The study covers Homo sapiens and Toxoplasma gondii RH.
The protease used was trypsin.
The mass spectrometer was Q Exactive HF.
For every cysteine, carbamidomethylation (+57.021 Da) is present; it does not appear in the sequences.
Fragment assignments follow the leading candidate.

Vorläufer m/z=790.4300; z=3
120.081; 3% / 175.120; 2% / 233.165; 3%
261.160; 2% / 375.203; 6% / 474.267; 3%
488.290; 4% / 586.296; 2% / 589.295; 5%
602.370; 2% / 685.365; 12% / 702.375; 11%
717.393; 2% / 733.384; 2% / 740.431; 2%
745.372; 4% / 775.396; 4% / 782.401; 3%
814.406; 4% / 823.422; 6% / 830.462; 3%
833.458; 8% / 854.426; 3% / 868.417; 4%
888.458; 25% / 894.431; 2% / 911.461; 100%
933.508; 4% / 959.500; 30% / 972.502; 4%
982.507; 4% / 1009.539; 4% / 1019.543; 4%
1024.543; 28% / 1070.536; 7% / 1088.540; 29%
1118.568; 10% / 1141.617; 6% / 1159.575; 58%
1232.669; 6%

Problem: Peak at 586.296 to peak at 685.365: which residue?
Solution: The separation is 99.069, consistent with valine (V) at residue mass 99.068.

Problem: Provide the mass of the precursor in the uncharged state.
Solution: The neutral mass is 2368.268 Da, from (m/z − 1.00728) × 3.

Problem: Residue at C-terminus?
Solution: Arginine, symbol R.

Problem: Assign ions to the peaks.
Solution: 120.081 is imm. F | 175.120 is y1 | 233.165 is a2 | 261.160 is b2 | 375.203 is b3 | 488.290 is b4 | 586.296 is y5 | 685.365 is y6 | 814.406 is y7 | 894.431 is y8-NH3 | 911.461 is y8 | 1024.543 is y9

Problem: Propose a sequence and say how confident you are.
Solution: FLNLIKPVM[Oxidation]CILPEVQAPDR 99%

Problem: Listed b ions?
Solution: b2, b3 and b4.

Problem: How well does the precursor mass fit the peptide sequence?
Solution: Compared with the calculated m/z (790.4288), the error amounts to +1.5 ppm.

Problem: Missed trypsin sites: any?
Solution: Zero missed sites.

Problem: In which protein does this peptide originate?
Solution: Protein transport protein Sec61 alpha subunit isoform 1, putative (BN1205_017200, B9PHN7, Toxoplasma gondii), residues 7 to 26.